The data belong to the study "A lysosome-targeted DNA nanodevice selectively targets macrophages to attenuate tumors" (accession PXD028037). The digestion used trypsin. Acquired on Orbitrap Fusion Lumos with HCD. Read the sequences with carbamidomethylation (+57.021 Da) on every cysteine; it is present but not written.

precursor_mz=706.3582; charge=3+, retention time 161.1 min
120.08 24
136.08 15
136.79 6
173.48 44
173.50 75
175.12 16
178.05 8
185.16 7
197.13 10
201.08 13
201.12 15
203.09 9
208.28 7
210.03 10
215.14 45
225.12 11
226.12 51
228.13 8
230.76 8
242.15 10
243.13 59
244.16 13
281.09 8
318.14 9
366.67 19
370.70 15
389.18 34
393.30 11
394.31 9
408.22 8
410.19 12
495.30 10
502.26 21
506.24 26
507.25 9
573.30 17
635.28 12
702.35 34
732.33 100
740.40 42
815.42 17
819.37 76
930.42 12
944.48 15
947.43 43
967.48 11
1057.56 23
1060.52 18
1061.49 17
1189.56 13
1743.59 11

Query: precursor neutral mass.
Take the m/z, subtract 1.00728, multiply what remains by 3, and you get 2116.053 Da.

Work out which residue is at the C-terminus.
Arginine, R.

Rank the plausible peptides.
  ELIPQYLAELQSPEEMAR, almost certain, 98%

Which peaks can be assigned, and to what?
  175.12 y1
  506.24 y4
  635.28 y5
  318.14 y5++
  732.33 y6
  366.67 y6++
  819.37 y7
  410.19 y7++
  947.43 y8
  1060.52 y9
  1189.56 y10
  243.13 b2
  1057.56 b9
  225.12 b2-H2O
  215.14 a2
  226.12 internal-PQ
  242.15 internal-LQ
  389.18 internal-PQY
  502.26 internal-IPQY
  573.30 internal-PQYLA
  702.35 internal-PQYLAE
  136.08 immonium Y

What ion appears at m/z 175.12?
The peak at m/z 175.12 belongs to y1, i.e. the last residue (R), charge 1+.

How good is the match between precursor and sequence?
+0.8 ppm, based on a calculated m/z of 706.3576.

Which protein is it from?
Tubulin-specific chaperone D (Tbcd, Q8BYA0), residues 757 to 774.

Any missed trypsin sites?
No missed cleavages.